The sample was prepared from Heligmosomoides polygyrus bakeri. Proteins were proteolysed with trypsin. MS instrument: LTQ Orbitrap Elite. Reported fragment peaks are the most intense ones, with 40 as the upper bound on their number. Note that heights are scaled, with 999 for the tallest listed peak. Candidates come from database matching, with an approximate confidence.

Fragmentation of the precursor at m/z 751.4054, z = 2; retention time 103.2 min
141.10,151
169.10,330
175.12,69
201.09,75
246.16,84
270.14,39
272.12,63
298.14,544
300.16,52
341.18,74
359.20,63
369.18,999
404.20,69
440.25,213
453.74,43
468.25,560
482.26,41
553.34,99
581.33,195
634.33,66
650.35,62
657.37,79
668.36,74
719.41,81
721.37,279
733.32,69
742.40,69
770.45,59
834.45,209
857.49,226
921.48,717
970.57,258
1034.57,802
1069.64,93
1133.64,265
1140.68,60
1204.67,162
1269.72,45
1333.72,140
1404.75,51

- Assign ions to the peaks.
  175.12 → y1 +R
246.16 → y2 +A
634.33 → y5 +M(+15.99)QL
721.37 → y6 +S
834.45 → y7 +L
921.48 → y8 +S
1034.57 → y9 +L
1133.64 → y10 +V
1204.67 → y11 +A
1333.72 → y12 +E
1404.75 → y13 +A
169.10 → b2 +PA
298.14 → b3 +E
369.18 → b4 +A
468.25 → b5 +V
581.33 → b6 +L
668.36 → b7 +S
657.37 → y6-CH4SO
770.45 → y7-CH4SO
857.49 → y8-CH4SO
970.57 → y9-CH4SO
1069.64 → y10-CH4SO
1140.68 → y11-CH4SO
1269.72 → y12-CH4SO
650.35 → b7-H2O
141.10 → a2
270.14 → a3
341.18 → a4
440.25 → a5
553.34 → a6
719.41 → precursor-CH4SO(2+)
742.40 → precursor-H2O(2+)
201.09 → internal AE
272.12 → internal AEA
300.16 → internal EAV

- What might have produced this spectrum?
    PAEAVLSLSM(+15.99)QLAR [secure, 99%]

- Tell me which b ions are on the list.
  b2, b3, b4, b5, b6 and b7.

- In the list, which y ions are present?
  y1, y2, y5, y6, y7, y8, y9, y10, y11, y12 and y13.